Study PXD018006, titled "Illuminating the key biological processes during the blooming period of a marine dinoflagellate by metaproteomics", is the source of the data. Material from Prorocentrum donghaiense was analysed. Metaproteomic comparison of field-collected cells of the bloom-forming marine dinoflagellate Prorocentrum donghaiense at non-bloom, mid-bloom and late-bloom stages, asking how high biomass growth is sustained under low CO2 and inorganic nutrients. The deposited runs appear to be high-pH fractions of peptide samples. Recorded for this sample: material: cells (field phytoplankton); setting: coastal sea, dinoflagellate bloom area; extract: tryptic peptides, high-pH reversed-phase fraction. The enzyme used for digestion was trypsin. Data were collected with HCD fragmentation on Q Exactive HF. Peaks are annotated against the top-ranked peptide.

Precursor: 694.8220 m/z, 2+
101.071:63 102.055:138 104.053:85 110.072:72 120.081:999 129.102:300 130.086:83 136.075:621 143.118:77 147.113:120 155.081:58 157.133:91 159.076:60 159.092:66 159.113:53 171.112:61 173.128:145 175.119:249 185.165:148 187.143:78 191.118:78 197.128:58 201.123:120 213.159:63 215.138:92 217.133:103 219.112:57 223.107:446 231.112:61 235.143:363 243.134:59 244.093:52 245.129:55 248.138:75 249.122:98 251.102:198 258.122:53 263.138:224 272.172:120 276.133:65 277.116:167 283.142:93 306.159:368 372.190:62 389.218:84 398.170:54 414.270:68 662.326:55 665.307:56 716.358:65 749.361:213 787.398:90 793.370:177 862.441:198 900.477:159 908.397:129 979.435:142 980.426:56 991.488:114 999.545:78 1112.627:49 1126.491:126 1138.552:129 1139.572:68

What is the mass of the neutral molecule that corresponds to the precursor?
It comes to 1387.629 Da, via (m/z − 1.00728) × 2.

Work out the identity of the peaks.
104.053 = imm(M), 120.081 = imm(F), 136.075 = imm(Y), 175.119 = y1, 191.118 = internal-FA-CO, 219.112 = internal-FA, 235.143 = a2, 244.093 = internal-ADG, 245.129 = b2-H2O, 263.138 = b2, 306.159 = y2, 665.307 = y5, 793.370 = y7, 908.397 = y8, 979.435 = y9, 1126.491 = y10

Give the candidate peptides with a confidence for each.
{"VYFADGAMLDMR": 0.99}

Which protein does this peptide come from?
Protein S-acyltransferase (PCOR1329_LOCUS32116, A0ABN9SSH9, Prorocentrum cordatum), residues 152 to 163.